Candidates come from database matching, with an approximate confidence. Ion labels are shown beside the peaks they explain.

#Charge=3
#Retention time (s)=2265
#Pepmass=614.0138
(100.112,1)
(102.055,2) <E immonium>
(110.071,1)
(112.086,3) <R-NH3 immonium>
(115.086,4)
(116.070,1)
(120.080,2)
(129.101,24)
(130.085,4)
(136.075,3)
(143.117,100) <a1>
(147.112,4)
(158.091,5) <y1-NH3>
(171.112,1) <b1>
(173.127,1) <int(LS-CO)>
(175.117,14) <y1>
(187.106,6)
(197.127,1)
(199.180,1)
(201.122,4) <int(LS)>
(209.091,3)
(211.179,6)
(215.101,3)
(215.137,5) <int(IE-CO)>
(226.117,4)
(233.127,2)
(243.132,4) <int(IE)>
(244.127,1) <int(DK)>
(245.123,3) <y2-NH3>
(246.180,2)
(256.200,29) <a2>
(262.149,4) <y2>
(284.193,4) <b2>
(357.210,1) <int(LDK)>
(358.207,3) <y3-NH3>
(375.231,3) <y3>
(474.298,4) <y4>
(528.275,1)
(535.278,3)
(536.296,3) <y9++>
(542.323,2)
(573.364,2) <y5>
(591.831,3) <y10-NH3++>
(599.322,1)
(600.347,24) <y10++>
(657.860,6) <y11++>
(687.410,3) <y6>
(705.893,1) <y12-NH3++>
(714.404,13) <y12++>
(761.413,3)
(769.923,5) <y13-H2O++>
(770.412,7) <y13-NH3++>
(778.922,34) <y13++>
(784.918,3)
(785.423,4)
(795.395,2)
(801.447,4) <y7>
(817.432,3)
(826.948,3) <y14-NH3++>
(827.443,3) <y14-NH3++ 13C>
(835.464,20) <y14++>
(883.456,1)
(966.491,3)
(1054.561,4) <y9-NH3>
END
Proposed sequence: (+57.02)-IIELDKNRNNVVLSR (good)
Modifications: carbamidomethylation on the N-terminus | Theoretical neutral mass: 1839.0326 Da | Error: -7.1 ppm | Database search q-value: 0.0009 | Protein's organism: Streptomyces coelicolor | Precursor neutral mass: 1839.020 Da | Order not shown by the fragments: N7-R8

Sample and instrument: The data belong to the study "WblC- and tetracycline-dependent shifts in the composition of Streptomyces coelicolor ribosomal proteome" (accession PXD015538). Biological source: Streptomyces coelicolor A3(2). Sample details: strain: A3(2); material: 70S ribosome fraction; genotype: wblC deletion mutant; treatment: tetracycline; dose: 0.25 µg/ml; time: 2 h. Proteolytic enzyme: trypsin. Acquisition: HCD on Q Exactive.